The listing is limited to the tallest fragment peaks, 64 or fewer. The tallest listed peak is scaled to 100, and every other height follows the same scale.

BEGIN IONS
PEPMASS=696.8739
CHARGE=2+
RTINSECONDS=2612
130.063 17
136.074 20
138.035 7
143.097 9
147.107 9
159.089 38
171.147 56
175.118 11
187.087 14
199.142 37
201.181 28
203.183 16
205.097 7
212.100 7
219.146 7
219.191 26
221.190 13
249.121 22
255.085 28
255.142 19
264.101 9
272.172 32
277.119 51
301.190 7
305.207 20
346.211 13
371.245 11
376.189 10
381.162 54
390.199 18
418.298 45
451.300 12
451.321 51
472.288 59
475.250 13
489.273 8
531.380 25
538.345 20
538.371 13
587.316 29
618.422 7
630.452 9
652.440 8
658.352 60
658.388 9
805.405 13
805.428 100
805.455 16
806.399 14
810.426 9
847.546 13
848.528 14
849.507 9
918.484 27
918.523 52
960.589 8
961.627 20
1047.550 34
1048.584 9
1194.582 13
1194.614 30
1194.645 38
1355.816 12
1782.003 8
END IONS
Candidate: VVFELFADTVPR (99%)
PTMs: none | Calculated mass: 1391.7449 Da | Matched intensity: 38% | Cleavages seen: 10 of 11 | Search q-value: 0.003 | Order not shown by the fragments: none
Peak assignments: [(805.428, "y7"), (658.352, "y6"), (472.288, "y4"), (171.147, "a2"), (199.142, "b2"), (1047.550, "y9"), (272.172, "y2"), (1194.614, "y10"), (587.316, "y5"), (255.142, "y2-NH3"), (390.199, "int FEL"), (346.211, "b3"), (475.250, "b4"), (175.118, "y1"), (371.245, "y3"), (376.189, "int VFE"), (489.273, "int VFEL")]

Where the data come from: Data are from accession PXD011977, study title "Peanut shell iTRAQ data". Organism of origin: Arachis hypogaea. Conditions of this sample: run type: fraction series; material: shell; extract: high-pH reversed-phase peptide fraction; itraq channels: mixed treatment conditions. Protein digestion was performed with trypsin. MS instrument: TripleTOF 5600.